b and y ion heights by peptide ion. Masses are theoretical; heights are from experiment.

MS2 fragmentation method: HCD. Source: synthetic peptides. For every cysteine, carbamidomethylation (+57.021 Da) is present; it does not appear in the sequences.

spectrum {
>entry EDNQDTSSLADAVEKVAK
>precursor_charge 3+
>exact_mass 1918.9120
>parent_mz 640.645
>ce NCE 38
147.113;68 y1
218.150;47 y2
245.077;27 b2
317.218;43 y3
337.216;10 y6^2
359.120;11 b3
372.734;16 y7^2
430.248;14 y8^2
445.313;35 y4
465.766;31 y9^2
522.308;14 y10^2
565.824;18 y11^2
574.356;70 y5
602.205;8 b5
609.340;14 y12^2
659.864;12 y13^2
673.424;51 y6
744.461;53 y7
859.488;97 y8
930.525;100 y9
1043.609;21 y10
1130.642;21 y11
1217.674;11 y12
}

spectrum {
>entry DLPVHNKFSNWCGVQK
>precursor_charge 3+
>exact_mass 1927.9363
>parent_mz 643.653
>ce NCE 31
147.113;24 y1
229.118;22 b2
275.171;14 y2
326.171;13 b3
431.261;18 y4
591.292;30 y5
627.308;4 y10^2
684.330;32 y11^2
752.859;100 y12^2
777.371;22 y6
778.359;21 b13^2
802.394;26 y13^2
850.920;97 y14^2
891.414;17 y7
978.446;18 y8
1125.515;16 y9
1253.609;8 y10
1367.652;9 y11
}

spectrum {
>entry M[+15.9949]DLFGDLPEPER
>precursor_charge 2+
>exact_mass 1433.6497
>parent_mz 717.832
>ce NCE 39
175.119;29 y1
263.070;85 b2
304.162;1 y2
376.154;66 b3
401.214;57 y3
530.257;4 y4
627.310;60 y5
695.271;1 b6
740.394;100 y6
855.421;11 y7
912.442;46 y8
1059.510;54 y9
1172.595;11 y10
1287.622;4 y11
}

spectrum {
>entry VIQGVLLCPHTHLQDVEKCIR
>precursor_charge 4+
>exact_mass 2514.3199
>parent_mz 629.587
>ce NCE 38
175.119;32 y1
213.160;43 b2
288.203;12 y2
288.668;5 y4^2
341.218;11 b3
398.240;6 b4
402.723;10 y6^2
448.234;22 y3
512.596;13 y12^3
544.947;13 y13^3
576.329;35 y4
598.291;6 y14^3
649.338;26 y10^2
699.862;28 y11^2
705.371;42 y5
768.391;34 y12^2
804.440;42 y6
816.917;100 y13^2
896.933;23 y14^2
919.467;43 y7
953.475;20 y15^2
1010.017;14 y16^2
1047.525;46 y8
1160.609;36 y9
1297.668;33 y10
1398.716;21 y11
}

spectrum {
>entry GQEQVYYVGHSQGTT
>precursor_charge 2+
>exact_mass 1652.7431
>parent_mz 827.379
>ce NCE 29
120.066;6 y1
186.087;100 b2
221.113;7 y2
315.130;51 b3
406.193;6 y4
443.188;30 b4
475.222;8 y9^2
493.225;13 y5
542.257;38 b5
630.284;27 y6
687.306;91 y7
705.320;13 b6
717.326;2 b13^2
786.374;51 y8
868.384;7 b7
949.437;60 y9
967.452;5 b8
1112.501;91 y10
1161.532;2 b10
1211.569;28 y11
1248.564;3 b11
1339.628;9 y12
1376.623;4 b12
1433.644;4 b13
1468.670;9 y13
}

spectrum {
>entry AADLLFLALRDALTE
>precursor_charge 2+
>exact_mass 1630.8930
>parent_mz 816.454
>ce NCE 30
143.081;9 b2
148.060;17 y1
249.108;56 y2
258.108;90 b3
362.192;9 y3
371.193;63 b4
484.277;31 b5
542.829;1 b10^2
548.256;3 y5
631.345;19 b6
704.357;25 y6
742.927;1 b14^2
744.429;9 b7
815.466;6 b8
817.441;37 y7
888.479;64 y8
1001.563;64 y9
1084.651;19 b10
1148.631;100 y10
1199.678;9 b11
1261.715;34 y11
1270.715;31 b12
1374.799;3 y12
1383.799;21 b13
1489.826;2 y13
}

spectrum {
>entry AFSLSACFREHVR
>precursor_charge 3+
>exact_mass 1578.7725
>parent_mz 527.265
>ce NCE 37
175.119;18 y1
219.113;13 b2
274.187;2 y2
306.145;4 b3
411.246;7 y3
422.233;2 y6^2
502.248;3 y7^2
537.767;8 y8^2
540.289;4 y4
581.283;38 y9^2
637.825;22 y10^2
681.341;100 y11^2
754.875;5 y12^2
}

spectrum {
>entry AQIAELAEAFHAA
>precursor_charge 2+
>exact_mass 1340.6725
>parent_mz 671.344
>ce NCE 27
200.103;100 b2
298.151;20 y3
313.187;37 b3
384.224;12 b4
445.219;10 y4
513.267;12 b5
516.257;12 y5
626.351;11 b6
645.299;20 y6
697.388;5 b7
716.336;39 y7
829.420;33 y8
958.463;28 y9
1029.500;61 y10
1142.584;45 y11
}

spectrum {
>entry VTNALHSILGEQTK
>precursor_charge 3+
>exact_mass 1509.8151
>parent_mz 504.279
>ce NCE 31
147.113;11 y1
201.123;34 b2
248.160;17 y2
315.166;2 b3
338.187;6 y6^2
362.193;2 b7^2
376.219;10 y3
386.203;2 b4
505.262;9 y4
506.775;49 y9^2
562.283;46 y5
563.317;19 y10^2
568.309;2 b11^2
598.835;16 y11^2
636.346;7 b6
655.857;65 y12^2
675.367;43 y6
706.381;100 y13^2
723.378;3 b7
788.451;20 y7
836.462;1 b8
875.483;60 y8
1012.542;44 y9
1125.626;6 y10
1196.663;2 y11
}

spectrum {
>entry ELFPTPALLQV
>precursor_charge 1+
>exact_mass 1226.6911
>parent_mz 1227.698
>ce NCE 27
243.134;3 b2
246.145;3 y2
359.229;3 y3
390.202;5 b3
472.313;2 y4
487.255;1 b4
588.303;6 b5
640.403;100 y6
685.356;1 b6
741.451;3 y7
756.393;14 b7
838.503;71 y8
869.477;30 b8
982.561;37 b9
985.572;33 y9
1110.619;19 b10
}

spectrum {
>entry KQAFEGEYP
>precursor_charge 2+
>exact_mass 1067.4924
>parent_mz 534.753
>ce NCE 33
116.071;100 y1
257.161;2 b2
279.134;19 y2
328.198;2 b3
475.266;3 b4
604.309;5 b5
661.330;5 b6
790.373;29 b7
953.436;14 b8
}

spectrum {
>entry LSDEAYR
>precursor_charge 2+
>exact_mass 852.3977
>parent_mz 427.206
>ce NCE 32
175.119;12 y1
201.123;10 b2
316.150;1 b3
338.182;4 y2
409.219;21 y3
538.262;34 y4
653.289;52 y5
740.321;100 y6
}